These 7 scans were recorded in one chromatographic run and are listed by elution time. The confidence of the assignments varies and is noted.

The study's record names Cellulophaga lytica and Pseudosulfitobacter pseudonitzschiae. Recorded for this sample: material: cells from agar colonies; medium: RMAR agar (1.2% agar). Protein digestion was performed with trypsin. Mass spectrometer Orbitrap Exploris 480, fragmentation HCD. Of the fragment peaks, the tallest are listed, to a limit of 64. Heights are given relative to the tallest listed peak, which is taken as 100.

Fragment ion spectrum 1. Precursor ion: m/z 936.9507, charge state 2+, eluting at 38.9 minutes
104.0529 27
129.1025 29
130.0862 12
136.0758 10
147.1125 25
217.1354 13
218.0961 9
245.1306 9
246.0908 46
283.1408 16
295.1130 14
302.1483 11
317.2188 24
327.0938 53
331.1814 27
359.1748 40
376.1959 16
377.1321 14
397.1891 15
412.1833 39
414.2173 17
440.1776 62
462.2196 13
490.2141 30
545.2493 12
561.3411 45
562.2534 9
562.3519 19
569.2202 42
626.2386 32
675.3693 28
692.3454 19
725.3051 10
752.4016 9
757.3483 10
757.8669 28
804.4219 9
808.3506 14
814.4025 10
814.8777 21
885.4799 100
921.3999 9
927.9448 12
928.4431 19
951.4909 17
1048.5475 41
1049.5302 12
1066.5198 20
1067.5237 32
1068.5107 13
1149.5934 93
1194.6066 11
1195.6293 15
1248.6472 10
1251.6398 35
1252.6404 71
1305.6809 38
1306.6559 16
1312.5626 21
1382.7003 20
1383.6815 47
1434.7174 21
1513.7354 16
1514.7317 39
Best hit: GGMIMMGKDFENPFGIK isolated at M+1
Chance of being right: 99%
Other possibilities: none
Cleavages seen: 11 of 16
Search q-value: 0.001
Species: Cellulophaga lytica
Annotation:
104.0529 27 immonium M
129.1025 29 y1-H2O
130.0862 12 y1-NH3
136.0758 10 ?
147.1125 25 y1
217.1354 13 ?
218.0961 9 a3
245.1306 9 ?
246.0908 46 b3
283.1408 16 ?
295.1130 14 ?
302.1483 11 int. PFG
317.2188 24 y3
327.0938 53 ?
331.1814 27 a4
359.1748 40 b4
376.1959 16 ?
377.1321 14 ?
397.1891 15 ?
412.1833 39 ?
414.2173 17 ?
440.1776 62 ?
462.2196 13 a5
490.2141 30 b5
545.2493 12 ?
561.3411 45 y5
562.2534 9 ?
562.3519 19 ?
569.2202 42 ?
626.2386 32 ?
675.3693 28 ?
692.3454 19 ?
725.3051 10 ?
752.4016 9 ?
757.3483 10 ?
757.8669 28 ?
804.4219 9 y7
808.3506 14 ?
814.4025 10 ?
814.8777 21 ?
885.4799 100 ?
921.3999 9 b9
927.9448 12 prec-NH3++
928.4431 19 prec-NH3++ isotope
951.4909 17 y8
1048.5475 41 ?
1049.5302 12 ?
1066.5198 20 y9
1067.5237 32 y9 isotope
1068.5107 13 ?
1149.5934 93 ?
1194.6066 11 y10
1195.6293 15 ?
1248.6472 10 ?
1251.6398 35 y11
1252.6404 71 y11 isotope
1305.6809 38 ?
1306.6559 16 ?
1312.5626 21 ?
1382.7003 20 ?
1383.6815 47 ?
1434.7174 21 ?
1513.7354 16 y13
1514.7317 39 y13 isotope

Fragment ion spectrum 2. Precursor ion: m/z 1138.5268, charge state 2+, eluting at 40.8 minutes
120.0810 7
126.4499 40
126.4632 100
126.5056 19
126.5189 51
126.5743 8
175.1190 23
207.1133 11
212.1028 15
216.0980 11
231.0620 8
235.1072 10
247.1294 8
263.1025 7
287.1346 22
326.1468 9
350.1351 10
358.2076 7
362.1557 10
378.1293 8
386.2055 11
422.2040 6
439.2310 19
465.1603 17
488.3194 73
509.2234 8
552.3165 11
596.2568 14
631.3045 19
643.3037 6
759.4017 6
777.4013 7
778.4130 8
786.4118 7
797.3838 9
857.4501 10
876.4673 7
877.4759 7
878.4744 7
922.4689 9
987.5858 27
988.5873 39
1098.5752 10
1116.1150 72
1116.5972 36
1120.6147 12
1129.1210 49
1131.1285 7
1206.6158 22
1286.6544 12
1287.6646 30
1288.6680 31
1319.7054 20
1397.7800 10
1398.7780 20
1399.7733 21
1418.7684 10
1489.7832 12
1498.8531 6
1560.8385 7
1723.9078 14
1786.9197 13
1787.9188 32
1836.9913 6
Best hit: TNAVQETATTNSFTNVSFDDI isolated at M+1
Chance of being right: 90%
Other possibilities: none
Cleavages seen: 8 of 20
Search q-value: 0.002
Species: Cellulophaga lytica
Annotation:
120.0810 7 immonium F
126.4499 40 ?
126.4632 100 ?
126.5056 19 ?
126.5189 51 ?
126.5743 8 ?
175.1190 23 ?
207.1133 11 ?
212.1028 15 ?
216.0980 11 b2
231.0620 8 ?
235.1072 10 ?
247.1294 8 y2
263.1025 7 ?
287.1346 22 b3
326.1468 9 ?
350.1351 10 ?
358.2076 7 a4
362.1557 10 y3
378.1293 8 ?
386.2055 11 b4
422.2040 6 ?
439.2310 19 ?
465.1603 17 ?
488.3194 73 ?
509.2234 8 y4
552.3165 11 ?
596.2568 14 y5
631.3045 19 ?
643.3037 6 b6
759.4017 6 ?
777.4013 7 ?
778.4130 8 ?
786.4118 7 ?
797.3838 9 b8-H2O
857.4501 10 ?
876.4673 7 ?
877.4759 7 ?
878.4744 7 ?
922.4689 9 ?
987.5858 27 ?
988.5873 39 ?
1098.5752 10 ?
1116.1150 72 ?
1116.5972 36 ?
1120.6147 12 ?
1129.1210 49 ?
1131.1285 7 ?
1206.6158 22 ?
1286.6544 12 ?
1287.6646 30 ?
1288.6680 31 ?
1319.7054 20 ?
1397.7800 10 ?
1398.7780 20 ?
1399.7733 21 ?
1418.7684 10 ?
1489.7832 12 ?
1498.8531 6 ?
1560.8385 7 ?
1723.9078 14 ?
1786.9197 13 ?
1787.9188 32 ?
1836.9913 6 ?

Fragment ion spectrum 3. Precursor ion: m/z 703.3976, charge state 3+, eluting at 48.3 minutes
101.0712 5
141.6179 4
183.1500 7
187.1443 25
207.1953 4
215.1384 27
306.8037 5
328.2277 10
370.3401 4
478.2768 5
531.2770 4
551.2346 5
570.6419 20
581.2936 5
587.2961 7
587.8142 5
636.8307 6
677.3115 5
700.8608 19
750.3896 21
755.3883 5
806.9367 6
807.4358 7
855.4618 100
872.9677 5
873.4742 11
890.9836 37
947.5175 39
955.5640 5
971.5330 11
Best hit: TLIAPIVQVCDAISGARPGAR
Chance of being right: 90%
Other possibilities: none
Species: Cellulophaga lytica
Annotation:
101.0712 5 immonium Q
141.6179 4 ?
183.1500 7 ?
187.1443 25 a2
207.1953 4 ?
215.1384 27 b2
306.8037 5 ?
328.2277 10 b3
370.3401 4 ?
478.2768 5 y10++
531.2770 4 ?
551.2346 5 ?
570.6419 20 ?
581.2936 5 ?
587.2961 7 y12++
587.8142 5 ?
636.8307 6 y13++
677.3115 5 ?
700.8608 19 y14++
750.3896 21 y15++
755.3883 5 ?
806.9367 6 y16++
807.4358 7 y16++ isotope
855.4618 100 y17++
872.9677 5 ?
873.4742 11 ?
890.9836 37 y18++
947.5175 39 y19++
955.5640 5 ?
971.5330 11 ?

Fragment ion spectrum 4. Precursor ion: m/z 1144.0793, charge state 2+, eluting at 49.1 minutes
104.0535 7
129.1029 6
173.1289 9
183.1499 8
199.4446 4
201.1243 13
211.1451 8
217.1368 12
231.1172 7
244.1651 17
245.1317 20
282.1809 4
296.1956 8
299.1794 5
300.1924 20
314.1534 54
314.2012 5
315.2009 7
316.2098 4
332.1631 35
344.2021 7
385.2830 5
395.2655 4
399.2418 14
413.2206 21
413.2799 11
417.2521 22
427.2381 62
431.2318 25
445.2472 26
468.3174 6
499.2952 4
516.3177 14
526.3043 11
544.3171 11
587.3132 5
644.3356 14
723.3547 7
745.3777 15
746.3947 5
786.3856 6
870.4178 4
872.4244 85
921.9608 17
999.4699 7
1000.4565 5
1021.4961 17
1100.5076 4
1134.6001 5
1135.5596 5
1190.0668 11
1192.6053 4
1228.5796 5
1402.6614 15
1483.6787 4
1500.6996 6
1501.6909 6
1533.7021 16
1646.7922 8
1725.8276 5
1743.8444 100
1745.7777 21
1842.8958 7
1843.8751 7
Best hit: MLSIVPLMN[-17.0265]GGGLFETGAGGSAPK
Chance of being right: 70%
Other possibilities: none
Annotation:
104.0535 7 immonium M
129.1029 6 y1-H2O
173.1289 9 int. LS-CO
183.1499 8 int. PL-CO
199.4446 4 ?
201.1243 13 int. LS
211.1451 8 int. PL
217.1368 12 a2
231.1172 7 ?
244.1651 17 y2
245.1317 20 b2
282.1809 4 int. SIV-H2O
296.1956 8 ?
299.1794 5 ?
300.1924 20 int. SIV
314.1534 54 b3-H2O
314.2012 5 ?
315.2009 7 y3
316.2098 4 ?
332.1631 35 b3
344.2021 7 ?
385.2830 5 ?
395.2655 4 ?
399.2418 14 ?
413.2206 21 ?
413.2799 11 ?
417.2521 22 a4
427.2381 62 b4-H2O
431.2318 25 ?
445.2472 26 b4
468.3174 6 ?
499.2952 4 ?
516.3177 14 a5
526.3043 11 b5-H2O
544.3171 11 b5
587.3132 5 y7
644.3356 14 y8
723.3547 7 ?
745.3777 15 y9
746.3947 5 ?
786.3856 6 ?
870.4178 4 ?
872.4244 85 y19++
921.9608 17 y20++
999.4699 7 ?
1000.4565 5 ?
1021.4961 17 y11
1100.5076 4 ?
1134.6001 5 ?
1135.5596 5 prec-NH3++
1190.0668 11 ?
1192.6053 4 ?
1228.5796 5 ?
1402.6614 15 y16
1483.6787 4 ?
1500.6996 6 ?
1501.6909 6 ?
1533.7021 16 y17
1646.7922 8 y18
1725.8276 5 y19-H2O
1743.8444 100 y19
1745.7777 21 ?
1842.8958 7 y20
1843.8751 7 ?

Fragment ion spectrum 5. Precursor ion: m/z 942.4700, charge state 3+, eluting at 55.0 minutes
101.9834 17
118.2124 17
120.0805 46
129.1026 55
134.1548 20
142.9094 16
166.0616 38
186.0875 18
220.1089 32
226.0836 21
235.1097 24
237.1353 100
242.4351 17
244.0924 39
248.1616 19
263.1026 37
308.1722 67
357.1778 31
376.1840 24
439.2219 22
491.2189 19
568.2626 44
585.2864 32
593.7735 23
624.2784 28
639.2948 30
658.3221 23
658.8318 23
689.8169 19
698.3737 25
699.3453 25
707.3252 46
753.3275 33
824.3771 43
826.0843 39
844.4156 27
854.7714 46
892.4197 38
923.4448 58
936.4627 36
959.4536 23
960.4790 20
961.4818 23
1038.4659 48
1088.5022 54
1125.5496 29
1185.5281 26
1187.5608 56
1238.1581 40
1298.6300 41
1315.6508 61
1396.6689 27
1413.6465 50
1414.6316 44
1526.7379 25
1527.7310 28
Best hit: DFSPEKEFTTTLIKVEDAYQSFTK isolated at M+1
Chance of being right: 90%
Other possibilities: none
Cleavages seen: 9 of 23
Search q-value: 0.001
Species: Cellulophaga lytica
Annotation:
101.9834 17 ?
118.2124 17 ?
120.0805 46 immonium F
129.1026 55 y1-H2O
134.1548 20 ?
142.9094 16 ?
166.0616 38 ?
186.0875 18 ?
220.1089 32 ?
226.0836 21 ?
235.1097 24 a2
237.1353 100 ?
242.4351 17 ?
244.0924 39 ?
248.1616 19 y2
263.1026 37 b2
308.1722 67 ?
357.1778 31 ?
376.1840 24 ?
439.2219 22 ?
491.2189 19 ?
568.2626 44 ?
585.2864 32 y10-H2O++
593.7735 23 ?
624.2784 28 ?
639.2948 30 ?
658.3221 23 y11++
658.8318 23 ?
689.8169 19 b12-H2O++
698.3737 25 ?
699.3453 25 ?
707.3252 46 ?
753.3275 33 ?
824.3771 43 ?
826.0843 39 ?
844.4156 27 y7
854.7714 46 y22+++
892.4197 38 ?
923.4448 58 ?
936.4627 36 prec-NH3+++
959.4536 23 y8
960.4790 20 ?
961.4818 23 ?
1038.4659 48 ?
1088.5022 54 y9
1125.5496 29 ?
1185.5281 26 ?
1187.5608 56 y10
1238.1581 40 y21++
1298.6300 41 y11-NH3
1315.6508 61 y11
1396.6689 27 b12
1413.6465 50 ?
1414.6316 44 ?
1526.7379 25 ?
1527.7310 28 ?

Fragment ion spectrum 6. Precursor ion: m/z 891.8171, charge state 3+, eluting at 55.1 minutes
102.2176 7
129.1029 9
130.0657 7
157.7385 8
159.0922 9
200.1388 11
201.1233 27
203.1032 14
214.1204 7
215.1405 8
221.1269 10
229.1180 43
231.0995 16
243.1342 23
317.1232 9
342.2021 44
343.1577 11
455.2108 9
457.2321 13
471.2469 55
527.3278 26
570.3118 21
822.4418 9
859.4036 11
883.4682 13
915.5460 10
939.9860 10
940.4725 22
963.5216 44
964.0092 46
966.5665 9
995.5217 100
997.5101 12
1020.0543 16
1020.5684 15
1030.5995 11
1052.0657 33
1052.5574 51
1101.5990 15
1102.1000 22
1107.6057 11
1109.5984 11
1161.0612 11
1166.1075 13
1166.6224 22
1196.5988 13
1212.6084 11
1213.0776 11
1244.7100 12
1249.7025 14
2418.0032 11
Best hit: DLLEVLPEVEQYTIDKLM[+15.9949]PAIAR isolated at M+1
Chance of being right: 90%
Other possibilities: none
Cleavages seen: 8 of 22
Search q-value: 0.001
Species: Cellulophaga lytica
Annotation:
102.2176 7 ?
129.1029 9 ?
130.0657 7 ?
157.7385 8 ?
159.0922 9 ?
200.1388 11 ?
201.1233 27 a2
203.1032 14 ?
214.1204 7 ?
215.1405 8 int. TI
221.1269 10 ?
229.1180 43 b2
231.0995 16 ?
243.1342 23 int. LE
317.1232 9 ?
342.2021 44 b3
343.1577 11 ?
455.2108 9 int. PEVE
457.2321 13 ?
471.2469 55 b4
527.3278 26 y5
570.3118 21 b5
822.4418 9 ?
859.4036 11 ?
883.4682 13 ?
915.5460 10 y8
939.9860 10 ?
940.4725 22 ?
963.5216 44 y17-CH4SO++
964.0092 46 ?
966.5665 9 ?
995.5217 100 y17++
997.5101 12 ?
1020.0543 16 ?
1020.5684 15 ?
1030.5995 11 ?
1052.0657 33 y18++
1052.5574 51 ?
1101.5990 15 y19++
1102.1000 22 y19++ isotope
1107.6057 11 ?
1109.5984 11 ?
1161.0612 11 ?
1166.1075 13 y20++
1166.6224 22 ?
1196.5988 13 ?
1212.6084 11 ?
1213.0776 11 ?
1244.7100 12 y11
1249.7025 14 ?
2418.0032 11 ?

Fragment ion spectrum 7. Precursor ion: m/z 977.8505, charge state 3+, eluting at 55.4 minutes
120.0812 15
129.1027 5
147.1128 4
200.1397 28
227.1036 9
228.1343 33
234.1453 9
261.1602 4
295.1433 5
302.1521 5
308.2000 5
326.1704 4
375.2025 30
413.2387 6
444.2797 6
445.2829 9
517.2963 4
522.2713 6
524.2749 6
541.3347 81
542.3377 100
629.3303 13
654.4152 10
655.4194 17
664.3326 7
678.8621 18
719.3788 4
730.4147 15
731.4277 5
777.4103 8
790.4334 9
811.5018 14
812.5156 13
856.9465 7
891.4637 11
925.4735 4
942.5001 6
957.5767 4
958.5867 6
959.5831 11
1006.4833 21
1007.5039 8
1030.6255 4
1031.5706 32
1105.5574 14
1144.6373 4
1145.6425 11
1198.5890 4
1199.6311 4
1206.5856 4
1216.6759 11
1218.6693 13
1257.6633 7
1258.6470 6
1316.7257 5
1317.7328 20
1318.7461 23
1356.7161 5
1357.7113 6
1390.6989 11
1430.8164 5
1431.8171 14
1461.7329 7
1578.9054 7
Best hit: KPIYDIPGFPEVLAGDLVDNLM[+15.9949]EQIK isolated at M+1
Chance of being right: 99%
Other possibilities: none
Cleavages seen: 14 of 25
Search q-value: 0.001
Species: Cellulophaga lytica
Annotation:
120.0812 15 immonium F
129.1027 5 y1-H2O
147.1128 4 y1
200.1397 28 ?
227.1036 9 ?
228.1343 33 ?
234.1453 9 ?
261.1602 4 ?
295.1433 5 ?
302.1521 5 int. PGF
308.2000 5 ?
326.1704 4 int. DIP
375.2025 30 ?
413.2387 6 int. EVLA
444.2797 6 ?
445.2829 9 ?
517.2963 4 y4
522.2713 6 ?
524.2749 6 ?
541.3347 81 ?
542.3377 100 ?
629.3303 13 b11++
654.4152 10 ?
655.4194 17 ?
664.3326 7 y5
678.8621 18 b12++
719.3788 4 ?
730.4147 15 b6
731.4277 5 ?
777.4103 8 y6
790.4334 9 b15-H2O++
811.5018 14 ?
812.5156 13 ?
856.9465 7 b16++
891.4637 11 y7
925.4735 4 ?
942.5001 6 ?
957.5767 4 ?
958.5867 6 ?
959.5831 11 ?
1006.4833 21 y8
1007.5039 8 ?
1030.6255 4 ?
1031.5706 32 b9
1105.5574 14 y9
1144.6373 4 ?
1145.6425 11 ?
1198.5890 4 ?
1199.6311 4 ?
1206.5856 4 y22-NH3++
1216.6759 11 ?
1218.6693 13 ?
1257.6633 7 b11
1258.6470 6 ?
1316.7257 5 ?
1317.7328 20 ?
1318.7461 23 ?
1356.7161 5 b12
1357.7113 6 b12 isotope
1390.6989 11 y12
1430.8164 5 ?
1431.8171 14 ?
1461.7329 7 y13
1578.9054 7 ?